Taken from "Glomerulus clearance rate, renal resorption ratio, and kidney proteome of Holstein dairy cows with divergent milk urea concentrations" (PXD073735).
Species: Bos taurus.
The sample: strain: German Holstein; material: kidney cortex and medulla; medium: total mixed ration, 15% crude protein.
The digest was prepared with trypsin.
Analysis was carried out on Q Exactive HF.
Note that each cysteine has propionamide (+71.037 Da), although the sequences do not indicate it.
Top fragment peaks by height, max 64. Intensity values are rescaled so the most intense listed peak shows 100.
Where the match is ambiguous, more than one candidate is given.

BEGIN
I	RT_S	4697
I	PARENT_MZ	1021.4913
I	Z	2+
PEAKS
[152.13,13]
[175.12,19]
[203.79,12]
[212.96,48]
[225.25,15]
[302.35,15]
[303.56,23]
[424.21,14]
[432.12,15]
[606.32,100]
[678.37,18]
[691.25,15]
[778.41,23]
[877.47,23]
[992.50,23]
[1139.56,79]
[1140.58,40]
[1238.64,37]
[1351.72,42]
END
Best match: GADCCVLVFDVTAPNTFK (0.90)
Theoretical neutral mass: 2040.9649 Da
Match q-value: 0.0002
Taxon: Bos taurus
Precursor neutral mass: 2040.968 Da
Residues the ladder does not order: G1-V6, T12-A13, P14-K18
Identified fragments: y5 606.32, b6 691.25, y7 778.41, y8 877.47, y9 992.50, y10 1139.56, y11 1238.64, y12 1351.72